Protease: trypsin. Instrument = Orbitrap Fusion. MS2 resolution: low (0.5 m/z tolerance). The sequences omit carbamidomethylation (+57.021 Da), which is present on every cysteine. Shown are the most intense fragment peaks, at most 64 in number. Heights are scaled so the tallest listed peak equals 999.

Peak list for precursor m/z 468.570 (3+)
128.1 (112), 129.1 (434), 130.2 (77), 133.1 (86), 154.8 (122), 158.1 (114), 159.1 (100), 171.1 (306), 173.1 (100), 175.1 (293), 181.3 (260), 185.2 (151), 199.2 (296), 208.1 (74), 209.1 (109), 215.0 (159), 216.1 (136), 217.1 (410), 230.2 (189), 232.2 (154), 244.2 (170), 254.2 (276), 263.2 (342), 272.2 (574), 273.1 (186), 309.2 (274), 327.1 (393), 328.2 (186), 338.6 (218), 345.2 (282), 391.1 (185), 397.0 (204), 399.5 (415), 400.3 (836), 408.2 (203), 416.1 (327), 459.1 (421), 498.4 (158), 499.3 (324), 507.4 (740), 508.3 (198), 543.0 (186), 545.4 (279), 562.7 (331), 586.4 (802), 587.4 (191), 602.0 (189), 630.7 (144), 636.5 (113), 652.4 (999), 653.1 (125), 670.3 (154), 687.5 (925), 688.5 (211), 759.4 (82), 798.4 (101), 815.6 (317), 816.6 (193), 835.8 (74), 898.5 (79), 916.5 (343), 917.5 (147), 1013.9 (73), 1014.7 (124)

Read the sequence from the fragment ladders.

The 3+ precursor at m/z 468.570 corresponds to a neutral mass of 1402.688 Da.

y series, read from the C-terminus, beginning at water plus a proton (19.018):
y1 175.1: +156.1 = R
y2 272.2: +97.1 = P
y3 400.3: +128.1 = K/Q
y4 499.3: +99.0 = V
y5 586.4: +87.1 = S
y6 687.5: +101.1 = T
y7 815.6: +128.1 = K/Q
y8 916.5: +100.9 = T
Gap from the last y ion to MH+: 487.2 = a gap of unknown composition

Reading the b ions from the N-terminus, with a proton (1.007) as the start:
b2 263.2: +262.2 = possibly D + F, or D + M(+15.99), or M + M, or V + Y (order not shown)
b3 391.1: +127.9 = K/Q

From b 391.1, y 916.5 and the neutral mass: 97.1 = P

The steps fix (262.2 Da)(K/Q)PT(K/Q)TSV(K/Q)PR, where a mass stands for residues that they leave open.

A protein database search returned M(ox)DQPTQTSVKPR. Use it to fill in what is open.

M(ox)D accounts for the 262.2 gap (calc. 262.062).
Total: 1402.687 Da calculated, 1402.688 Da from the precursor.

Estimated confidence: 0.99
Interpreted peaks: 687.5 = y6 | 400.3 = y3 | 586.4 = y5 | 507.4 = y9^2 | 272.2 = y2 | 459.1 = y8^2 | 916.5 = y8 | 263.2 = b2 | 499.3 = y4 | 815.6 = y7 | 175.1 = y1 | 254.2 = y2-H2O | 688.5 = y6+i | 408.2 = y7^2 | 816.6 = y7+i | 587.4 = y5+i | 230.2 = y6^3 | 391.1 = b3 | 917.5 = y8+i | 158.1 = y1-NH3 | 898.5 = y8-H2O